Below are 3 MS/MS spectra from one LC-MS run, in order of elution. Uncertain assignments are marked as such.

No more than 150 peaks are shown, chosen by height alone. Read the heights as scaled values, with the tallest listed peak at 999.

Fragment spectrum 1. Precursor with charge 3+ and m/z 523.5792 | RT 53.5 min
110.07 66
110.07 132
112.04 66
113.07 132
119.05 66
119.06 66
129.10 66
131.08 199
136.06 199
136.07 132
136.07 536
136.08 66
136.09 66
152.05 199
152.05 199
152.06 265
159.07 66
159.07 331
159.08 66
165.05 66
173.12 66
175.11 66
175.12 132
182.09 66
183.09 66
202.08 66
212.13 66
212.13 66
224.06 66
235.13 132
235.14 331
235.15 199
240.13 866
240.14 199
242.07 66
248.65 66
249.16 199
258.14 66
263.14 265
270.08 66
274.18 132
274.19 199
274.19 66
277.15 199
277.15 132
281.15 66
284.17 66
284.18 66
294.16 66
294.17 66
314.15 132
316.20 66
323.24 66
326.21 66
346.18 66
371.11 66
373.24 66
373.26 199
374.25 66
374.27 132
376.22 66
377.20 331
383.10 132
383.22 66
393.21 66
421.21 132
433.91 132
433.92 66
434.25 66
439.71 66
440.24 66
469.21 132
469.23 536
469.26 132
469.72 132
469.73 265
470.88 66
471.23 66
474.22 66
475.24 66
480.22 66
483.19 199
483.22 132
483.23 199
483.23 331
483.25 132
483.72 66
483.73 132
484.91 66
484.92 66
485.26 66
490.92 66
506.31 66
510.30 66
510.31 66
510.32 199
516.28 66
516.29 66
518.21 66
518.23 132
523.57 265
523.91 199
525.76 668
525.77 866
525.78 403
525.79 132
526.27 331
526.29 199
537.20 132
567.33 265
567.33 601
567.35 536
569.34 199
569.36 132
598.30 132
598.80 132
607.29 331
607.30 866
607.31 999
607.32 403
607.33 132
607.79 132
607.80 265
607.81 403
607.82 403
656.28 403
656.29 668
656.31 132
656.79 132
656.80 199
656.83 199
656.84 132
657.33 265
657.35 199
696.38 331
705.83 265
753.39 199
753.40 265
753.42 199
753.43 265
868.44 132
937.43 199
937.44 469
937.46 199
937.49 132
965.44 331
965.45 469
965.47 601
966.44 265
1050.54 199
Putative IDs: {"GTVYLS(ph)DGEGHVVR": 0.99}
Precursor mass error: +8.0 ppm
Bond coverage: 11 of 13
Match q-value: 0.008
Protein match: Uncharacterized protein (CHLRE_01g004400v5, A8JG05)
Location: 54-67
Taxon: Chlamydomonas reinhardtii
Residues whose order the peaks leave open: G1-T2, V13-R14
Peaks accounted for:
m/z 240.13: b3-H2O
m/z 525.77: y10-H3PO4^2
m/z 607.30: y11-H3PO4^2
m/z 656.29: y11^2
m/z 567.33: y5
m/z 469.23: y9-H3PO4^2
m/z 937.44: y9-H3PO4
m/z 377.20: y7^2
m/z 526.27: y10-H3PO4^2+i
m/z 696.38: y6
m/z 469.73: y9-H3PO4^2+i
m/z 523.57: precursor^3
m/z 657.33: y12-H3PO4^2+i
m/z 705.83: y12^2
m/z 753.40: y7
m/z 274.19: y2
m/z 373.26: y3
m/z 510.32: y4
m/z 523.91: precursor^3+i
m/z 656.83: y12-H3PO4^2
m/z 1050.54: y10-H3PO4
m/z 110.07: imm. H
m/z 421.21: b4
m/z 656.79: y11^2+i
m/z 868.44: y8
m/z 258.14: b3
m/z 284.17: y5^2
m/z 294.16: GHV internal
m/z 376.22: VYL internal
m/z 490.92: precursor-H3PO4^3
m/z 516.28: b5-H2O
m/z 518.21: y9^2

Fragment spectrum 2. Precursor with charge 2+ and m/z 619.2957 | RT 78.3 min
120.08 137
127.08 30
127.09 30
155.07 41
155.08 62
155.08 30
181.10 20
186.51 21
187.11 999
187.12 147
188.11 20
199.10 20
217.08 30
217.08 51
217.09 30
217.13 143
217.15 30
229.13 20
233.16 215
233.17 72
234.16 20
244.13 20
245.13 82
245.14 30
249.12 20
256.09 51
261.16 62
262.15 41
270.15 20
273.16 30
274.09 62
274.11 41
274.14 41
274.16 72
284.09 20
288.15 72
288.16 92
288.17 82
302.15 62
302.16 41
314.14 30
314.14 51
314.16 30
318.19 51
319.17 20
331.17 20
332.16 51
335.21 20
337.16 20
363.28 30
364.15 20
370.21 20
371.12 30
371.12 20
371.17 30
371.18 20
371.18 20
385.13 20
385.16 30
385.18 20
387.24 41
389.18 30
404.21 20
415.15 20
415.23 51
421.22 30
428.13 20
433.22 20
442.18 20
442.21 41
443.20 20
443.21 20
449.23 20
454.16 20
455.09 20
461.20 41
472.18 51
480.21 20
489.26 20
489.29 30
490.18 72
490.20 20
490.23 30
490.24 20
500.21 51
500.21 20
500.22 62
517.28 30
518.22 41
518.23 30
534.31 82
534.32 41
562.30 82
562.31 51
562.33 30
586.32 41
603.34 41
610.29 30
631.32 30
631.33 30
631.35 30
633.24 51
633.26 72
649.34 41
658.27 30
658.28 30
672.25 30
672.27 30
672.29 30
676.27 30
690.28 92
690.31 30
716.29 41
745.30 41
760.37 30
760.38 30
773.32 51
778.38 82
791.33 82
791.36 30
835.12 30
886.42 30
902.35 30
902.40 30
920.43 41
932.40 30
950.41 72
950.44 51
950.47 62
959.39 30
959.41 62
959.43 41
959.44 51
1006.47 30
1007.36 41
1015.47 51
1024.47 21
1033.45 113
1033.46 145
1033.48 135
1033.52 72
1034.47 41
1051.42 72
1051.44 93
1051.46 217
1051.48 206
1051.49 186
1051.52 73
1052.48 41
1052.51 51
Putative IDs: {"FLGPFSEGDTPA": 0.99}
Precursor mass error: +8.5 ppm
Bond coverage: 7 of 11
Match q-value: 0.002
Residues whose order the peaks leave open: F1-L2, G3-P4, G8-D9, P11-A12
Peaks accounted for:
m/z 187.11: y2
m/z 233.16: a2
m/z 1051.48: b10
m/z 1033.46: b10-H2O
m/z 120.08: imm. F
m/z 288.16: y3
m/z 534.31: a5
m/z 562.30: b5
m/z 778.38: b7
m/z 950.41: b9
m/z 261.16: b2
m/z 302.15: GPF internal
m/z 959.41: y10-H2O
m/z 415.23: b4
m/z 387.24: a4
m/z 461.20: PFSE internal
m/z 649.34: b6
m/z 1034.47: b10-H2O+i
m/z 1052.48: b10+i
m/z 314.14: DTP internal
m/z 389.18: GPFS internal
m/z 610.29: precursor-H2O^2
m/z 631.32: b6-H2O
m/z 658.27: y7-H2O
m/z 676.27: y7
m/z 760.37: b7-H2O
m/z 902.40: y9-H2O
m/z 932.40: b9-H2O
m/z 234.16: a2+i
m/z 270.15: y3-H2O
m/z 364.15: FSE internal

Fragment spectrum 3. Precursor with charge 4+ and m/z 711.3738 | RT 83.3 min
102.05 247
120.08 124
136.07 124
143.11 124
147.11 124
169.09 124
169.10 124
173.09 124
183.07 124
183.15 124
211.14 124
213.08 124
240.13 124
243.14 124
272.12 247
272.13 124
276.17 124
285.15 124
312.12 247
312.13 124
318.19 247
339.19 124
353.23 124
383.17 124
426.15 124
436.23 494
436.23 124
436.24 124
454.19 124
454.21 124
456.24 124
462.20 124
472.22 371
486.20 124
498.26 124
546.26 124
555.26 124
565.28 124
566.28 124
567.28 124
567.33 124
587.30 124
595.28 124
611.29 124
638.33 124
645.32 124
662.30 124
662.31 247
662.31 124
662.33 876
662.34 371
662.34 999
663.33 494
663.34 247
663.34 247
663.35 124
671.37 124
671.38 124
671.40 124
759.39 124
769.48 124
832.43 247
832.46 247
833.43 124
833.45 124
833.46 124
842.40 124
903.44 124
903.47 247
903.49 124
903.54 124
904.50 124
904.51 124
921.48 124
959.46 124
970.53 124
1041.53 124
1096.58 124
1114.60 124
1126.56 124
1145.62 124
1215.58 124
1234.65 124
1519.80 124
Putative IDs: {"EAEAALAADPAANKEYLPIAGLPEFNR with an M+1 precursor": 0.55, "EAEAALAADPAAN(deam)KEYLPIAGLPEFNR": 0.05, "something else": 0.40}
Peaks accounted for for the leading candidate:
m/z 662.33: y5
m/z 436.23: y3
m/z 663.33: y5+i
m/z 662.34: b14^2
m/z 312.12: b3-H2O
m/z 832.43: y7
m/z 903.47: y8
m/z 120.08: imm. F
m/z 183.07: b2-H2O
m/z 565.28: y4
m/z 566.28: y4+i
m/z 567.28: b6-H2O
m/z 833.43: y7+i
m/z 1096.58: y10-NH3

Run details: Sample organism: Chlamydomonas reinhardtii. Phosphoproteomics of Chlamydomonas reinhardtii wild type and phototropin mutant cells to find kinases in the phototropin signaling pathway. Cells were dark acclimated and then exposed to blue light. The peptides result from digestion with trypsin. Spectra were acquired on TripleTOF 5600.